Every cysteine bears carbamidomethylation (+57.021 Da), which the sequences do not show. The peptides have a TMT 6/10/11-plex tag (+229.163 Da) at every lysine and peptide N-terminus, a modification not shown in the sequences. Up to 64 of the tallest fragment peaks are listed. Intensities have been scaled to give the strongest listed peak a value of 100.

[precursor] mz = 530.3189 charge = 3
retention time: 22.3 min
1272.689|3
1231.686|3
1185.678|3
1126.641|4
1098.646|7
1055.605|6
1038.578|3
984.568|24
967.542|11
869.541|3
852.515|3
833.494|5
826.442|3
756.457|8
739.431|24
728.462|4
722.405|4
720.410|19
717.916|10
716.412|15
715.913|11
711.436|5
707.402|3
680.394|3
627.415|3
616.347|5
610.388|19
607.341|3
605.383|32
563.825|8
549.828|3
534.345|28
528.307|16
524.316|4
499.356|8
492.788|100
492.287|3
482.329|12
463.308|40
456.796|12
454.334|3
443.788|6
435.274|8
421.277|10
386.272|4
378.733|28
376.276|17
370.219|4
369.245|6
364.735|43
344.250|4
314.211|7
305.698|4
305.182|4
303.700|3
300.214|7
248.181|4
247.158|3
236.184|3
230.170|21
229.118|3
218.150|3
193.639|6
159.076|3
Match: RLQELDAASK, 99%
Modified residues: only the fixed ones
Elemental formula: C63[13C]8H123N17[15N]2O21
Calculated mass: 1587.9350 Da
Matched intensity: 73%
Bond coverage: 9 of 9
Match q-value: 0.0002
Protein: Clathrin light chain B (Cltb, P08082)
Position in protein: 113-122
Species: Rattus norvegicus
Stretches of unproven order: none
Peak assignments: {"int. AS": 159.076, "b1²⁺": 193.639, "int. LD": 229.118, "intact tag": 230.170, "b3-NH3²⁺": 305.698, "b3²⁺": 314.211, "b4-NH3²⁺": 370.219, "y1": 376.276, "b4²⁺": 378.733, "b1": 386.272, "b5²⁺": 435.274, "y2": 463.308, "b2-NH3": 482.329, "b6²⁺": 492.788, "b2": 499.356, "prec-H2O³⁺": 524.316, "b7²⁺": 528.307, "y3": 534.345, "b8²⁺": 563.825, "y4": 605.383, "b9²⁺": 607.341, "b3-NH3": 610.388, "b3": 627.415, "y5": 720.410, "a4": 728.462, "b4-NH3": 739.431, "b4": 756.457, "y6": 833.494, "b5-NH3": 852.515, "b5": 869.541, "b6-NH3": 967.542, "b6": 984.568, "b7-NH3": 1038.578, "b7": 1055.605, "a8": 1098.646, "b8": 1126.641, "y9-H2O": 1185.678}

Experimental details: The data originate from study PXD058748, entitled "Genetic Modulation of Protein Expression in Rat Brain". The origin of the sample is Rattus norvegicus. Sample details: material: whole brain. enzyme=trypsin. MS/MS on Orbitrap Fusion, fragmentation by HCD.